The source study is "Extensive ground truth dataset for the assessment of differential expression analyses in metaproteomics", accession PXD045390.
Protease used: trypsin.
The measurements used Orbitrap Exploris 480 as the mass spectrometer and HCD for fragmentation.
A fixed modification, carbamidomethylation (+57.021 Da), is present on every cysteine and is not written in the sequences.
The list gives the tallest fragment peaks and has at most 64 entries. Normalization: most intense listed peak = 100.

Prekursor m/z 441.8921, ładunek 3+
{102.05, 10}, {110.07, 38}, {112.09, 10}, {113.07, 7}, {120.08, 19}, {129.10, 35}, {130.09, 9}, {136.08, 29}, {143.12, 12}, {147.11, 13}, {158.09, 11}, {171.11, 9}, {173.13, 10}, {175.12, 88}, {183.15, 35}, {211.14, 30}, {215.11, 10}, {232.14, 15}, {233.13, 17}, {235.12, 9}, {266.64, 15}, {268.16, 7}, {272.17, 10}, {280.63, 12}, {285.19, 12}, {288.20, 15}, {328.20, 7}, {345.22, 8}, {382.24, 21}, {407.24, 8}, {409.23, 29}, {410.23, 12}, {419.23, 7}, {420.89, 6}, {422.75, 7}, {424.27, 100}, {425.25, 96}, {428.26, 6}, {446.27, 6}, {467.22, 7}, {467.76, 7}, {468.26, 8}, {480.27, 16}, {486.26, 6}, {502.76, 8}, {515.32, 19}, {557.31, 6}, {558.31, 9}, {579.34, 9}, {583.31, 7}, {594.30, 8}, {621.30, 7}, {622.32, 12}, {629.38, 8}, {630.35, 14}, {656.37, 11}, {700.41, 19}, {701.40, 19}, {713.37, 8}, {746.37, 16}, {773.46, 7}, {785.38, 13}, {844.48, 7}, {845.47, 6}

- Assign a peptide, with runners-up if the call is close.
  M[Oxidation]GANPHANGGLLR
Confidence: 99%
Other contenders: n/a

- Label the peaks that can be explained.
  175.12 -> y1, 288.20 -> y2, 515.32 -> y5, 629.38 -> y6, 700.41 -> y7, 419.23 -> y8²⁺, 467.76 -> y9²⁺, 158.09 -> y1-NH3, 110.07 -> imm. H, 112.09 -> imm. R-NH3
Likely interfering peptide: DKIEPYVAPHR (3+, m/z 442.24): 409.23 -> y3, 480.27 -> y4, 486.26 -> b4, 579.34 -> y5, 583.31 -> b5, 746.37 -> b6